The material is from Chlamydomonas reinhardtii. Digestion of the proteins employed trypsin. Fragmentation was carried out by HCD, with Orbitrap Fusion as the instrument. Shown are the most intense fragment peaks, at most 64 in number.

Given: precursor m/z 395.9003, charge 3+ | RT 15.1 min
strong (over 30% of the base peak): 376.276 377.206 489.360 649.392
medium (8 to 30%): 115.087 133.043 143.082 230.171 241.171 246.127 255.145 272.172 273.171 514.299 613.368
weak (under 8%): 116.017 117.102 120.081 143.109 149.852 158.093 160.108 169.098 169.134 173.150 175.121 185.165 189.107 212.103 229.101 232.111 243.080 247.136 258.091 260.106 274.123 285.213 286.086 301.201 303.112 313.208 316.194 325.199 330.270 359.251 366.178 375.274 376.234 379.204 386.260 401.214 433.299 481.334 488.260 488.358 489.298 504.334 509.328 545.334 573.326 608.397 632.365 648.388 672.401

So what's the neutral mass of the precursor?
That works out to 1184.679 Da: (m/z − 1.00728) × 3.

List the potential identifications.
1) [+229.1629]-M[+15.9949]PVVIEPR - near certain, 99%

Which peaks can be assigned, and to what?
y1-NH3 (158.093) | y1 (175.121) | cleaved tag (230.171) | y2-NH3 (255.145) | y2 (272.172) | b1 (377.206) | y3 (401.214) | b3-CH4SO (509.328) | y4 (514.299) | a3 (545.334) | b3 (573.326) | b4-CH4SO (608.397) | y5 (613.368) | b4 (672.401)